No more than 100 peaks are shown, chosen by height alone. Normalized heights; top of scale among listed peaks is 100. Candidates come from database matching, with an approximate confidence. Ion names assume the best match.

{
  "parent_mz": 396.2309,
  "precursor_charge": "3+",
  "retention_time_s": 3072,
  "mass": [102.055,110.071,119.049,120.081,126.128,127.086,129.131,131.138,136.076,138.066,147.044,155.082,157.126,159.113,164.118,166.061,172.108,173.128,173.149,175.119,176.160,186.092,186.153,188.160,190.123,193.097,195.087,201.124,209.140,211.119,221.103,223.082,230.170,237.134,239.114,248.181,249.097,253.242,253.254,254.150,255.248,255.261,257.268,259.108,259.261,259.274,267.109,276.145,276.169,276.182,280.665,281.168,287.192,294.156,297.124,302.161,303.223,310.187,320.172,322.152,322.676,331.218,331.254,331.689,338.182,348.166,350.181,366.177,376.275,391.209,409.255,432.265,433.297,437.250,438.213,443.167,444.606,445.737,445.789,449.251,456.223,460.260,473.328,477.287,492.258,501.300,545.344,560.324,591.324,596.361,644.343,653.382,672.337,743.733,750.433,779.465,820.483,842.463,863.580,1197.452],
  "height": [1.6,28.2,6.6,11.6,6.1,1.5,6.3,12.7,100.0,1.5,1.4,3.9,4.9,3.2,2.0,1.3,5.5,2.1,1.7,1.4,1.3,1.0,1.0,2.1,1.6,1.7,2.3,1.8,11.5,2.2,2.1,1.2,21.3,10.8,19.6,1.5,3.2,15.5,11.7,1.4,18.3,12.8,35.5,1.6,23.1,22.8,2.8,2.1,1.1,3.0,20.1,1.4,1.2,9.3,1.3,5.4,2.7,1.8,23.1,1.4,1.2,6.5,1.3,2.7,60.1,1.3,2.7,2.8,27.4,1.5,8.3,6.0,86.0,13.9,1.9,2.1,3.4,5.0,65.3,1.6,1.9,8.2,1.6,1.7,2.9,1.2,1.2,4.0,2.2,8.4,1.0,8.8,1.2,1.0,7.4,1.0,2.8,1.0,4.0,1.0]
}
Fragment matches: 376.275 y1 | 433.297 y2 | 596.361 y3 | 653.382 y4 | 750.433 y5 | 201.124 b2 | 338.182 b3 | 437.250 b4 | 591.324 b6 | 320.172 b3-H2O | 173.128 a2 | 310.187 a3 | 409.255 a4 | 127.086 int PG-CO | 155.082 int PG | 209.140 int HV-CO | 211.119 int TH-CO | 221.103 int TH-H2O | 237.134 int HV | 239.114 int TH | 254.150 int VPG | 391.209 int HVPG | 110.071 imm. H | 136.076 imm. Y | 230.170 cleaved tag | 126.128 reporter ion | 129.131 reporter ion | 131.138 reporter ion
Interpretation: VTHVPGYGK(+229.16) [0.99]
Mods: a TMT 6/10/11-plex tag on K9; Molecular formula: C52[13C]4H88N13[15N]O14; Mass error: -0.0 ppm; Cleavages seen: 7 of 8; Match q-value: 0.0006; Protein: Dihydrolipoyl dehydrogenase (MGAL_10B044191, A0A8B6DQH5); Species: Mytilus galloprovincialis; Measured neutral mass: 1185.671 Da; Residues the ladder does not order: V1-T2

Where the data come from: Source organism: Mytilus galloprovincialis. The digestion used trypsin. Note that the instrument was LTQ Orbitrap Elite.